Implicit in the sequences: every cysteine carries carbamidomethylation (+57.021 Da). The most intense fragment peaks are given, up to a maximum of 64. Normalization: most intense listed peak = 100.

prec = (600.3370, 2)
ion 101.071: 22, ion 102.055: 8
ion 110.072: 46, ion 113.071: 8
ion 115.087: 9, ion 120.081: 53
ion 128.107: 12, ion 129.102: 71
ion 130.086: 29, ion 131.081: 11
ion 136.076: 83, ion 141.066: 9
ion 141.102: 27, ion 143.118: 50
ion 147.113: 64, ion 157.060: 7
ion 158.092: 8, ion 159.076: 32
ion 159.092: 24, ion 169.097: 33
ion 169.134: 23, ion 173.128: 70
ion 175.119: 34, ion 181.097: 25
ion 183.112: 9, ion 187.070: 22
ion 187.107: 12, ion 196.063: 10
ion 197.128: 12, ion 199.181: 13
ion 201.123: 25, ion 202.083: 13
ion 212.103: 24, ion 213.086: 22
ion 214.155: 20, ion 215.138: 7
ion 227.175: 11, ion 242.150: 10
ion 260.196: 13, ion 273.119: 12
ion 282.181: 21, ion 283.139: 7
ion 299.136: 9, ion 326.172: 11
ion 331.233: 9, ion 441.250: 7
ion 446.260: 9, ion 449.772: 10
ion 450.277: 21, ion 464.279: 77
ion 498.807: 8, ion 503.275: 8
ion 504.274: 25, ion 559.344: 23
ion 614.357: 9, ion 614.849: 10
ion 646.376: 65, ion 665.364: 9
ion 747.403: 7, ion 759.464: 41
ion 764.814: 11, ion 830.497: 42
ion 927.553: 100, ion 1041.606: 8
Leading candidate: ASNPALSLDALK - near certain
Modified residues: none; Calculated mass: 1198.6558 Da; Explained intensity: 42%; Bonds covered: 10 of 11; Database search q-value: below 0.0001; Taxon: Mus musculus; Precursor neutral mass: 1198.659 Da; Order not fixed by the main ion series: A1-S2
Peak labels: y1-H2O = 129.102, y1-NH3 = 130.086, a2 = 131.081, b2-H2O = 141.066, y1 = 147.113, b2 = 159.076, y2 = 260.196, b3 = 273.119, int. PAL = 282.181, int. NPA = 283.139, int. SNP = 299.136, y3 = 331.233, y4 = 446.260, y9++ = 464.279, y5 = 559.344, y6 = 646.376, y7 = 759.464, y8 = 830.497, y9 = 927.553

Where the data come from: Sample organism: Mus musculus. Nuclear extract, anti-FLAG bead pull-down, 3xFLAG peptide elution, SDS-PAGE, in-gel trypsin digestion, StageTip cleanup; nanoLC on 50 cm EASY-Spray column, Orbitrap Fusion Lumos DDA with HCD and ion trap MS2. The sample: strain: E14 embryonic stem cells; material: nuclear extract; genotype: endogenous N-terminal FLAG-HA-tagged Kat6b; treatment: FLAG affinity purification, bait KAT6B; extract: anti-FLAG pull-down eluate, in-gel trypsin digest. Enzyme: trypsin. The fragmentation method was HCD, and the measurements were made on Orbitrap Fusion Lumos.